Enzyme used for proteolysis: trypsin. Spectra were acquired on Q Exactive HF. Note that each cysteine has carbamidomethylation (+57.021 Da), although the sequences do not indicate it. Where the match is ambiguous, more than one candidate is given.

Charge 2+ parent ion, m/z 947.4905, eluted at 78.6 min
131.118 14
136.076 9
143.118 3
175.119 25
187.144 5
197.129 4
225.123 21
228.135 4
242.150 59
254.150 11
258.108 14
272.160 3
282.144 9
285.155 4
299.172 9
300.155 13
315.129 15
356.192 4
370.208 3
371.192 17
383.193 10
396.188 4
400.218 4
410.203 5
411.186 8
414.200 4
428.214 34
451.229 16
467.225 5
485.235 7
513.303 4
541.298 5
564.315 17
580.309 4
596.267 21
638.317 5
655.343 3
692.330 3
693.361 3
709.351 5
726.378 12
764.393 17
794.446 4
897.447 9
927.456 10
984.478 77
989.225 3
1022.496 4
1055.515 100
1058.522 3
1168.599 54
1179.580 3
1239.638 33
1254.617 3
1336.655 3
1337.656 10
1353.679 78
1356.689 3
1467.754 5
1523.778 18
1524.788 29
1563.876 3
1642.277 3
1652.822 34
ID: IQEGINALAGYAEIFER (0.99)
Mods: none; Theoretical neutral mass: 1892.9632 Da; Precursor neutral mass: 1892.966 Da; Stretches of unproven order: I1-Q2, F15-E16
Assignments:
131.118 14 none
136.076 9 immonium Y
143.118 3 none
175.119 25 y1
187.144 5 none
197.129 4 none
225.123 21 b2-NH3
228.135 4 IN internal
242.150 59 b2
254.150 11 none
258.108 14 QE internal
272.160 3 none
282.144 9 EGI-H2O internal
285.155 4 GIN internal
299.172 9 INA internal
300.155 13 EGI internal
315.129 15 QEG internal
356.192 4 GINA internal
370.208 3 NALA internal
371.192 17 b3
383.193 10 none
396.188 4 none
400.218 4 a4
410.203 5 b4-H2O
411.186 8 b4-NH3
414.200 4 EGIN internal
428.214 34 b4
451.229 16 y3
467.225 5 none
485.235 7 none
513.303 4 a5
541.298 5 b5
564.315 17 y4
580.309 4 none
596.267 21 none
638.317 5 b6-NH3
655.343 3 b6
692.330 3 none
693.361 3 y5
709.351 5 b7-NH3
726.378 12 b7
764.393 17 y6
794.446 4 none
897.447 9 none
927.456 10 y7
984.478 77 y8
989.225 3 none
1022.496 4 none
1055.515 100 y9
1058.522 3 none
1168.599 54 y10
1179.580 3 none
1239.638 33 y11
1254.617 3 none
1336.655 3 y12-NH3
1337.656 10 none
1353.679 78 y12
1356.689 3 none
1467.754 5 none
1523.778 18 y14
1524.788 29 y14 13C
1563.876 3 none
1642.277 3 none
1652.822 34 y15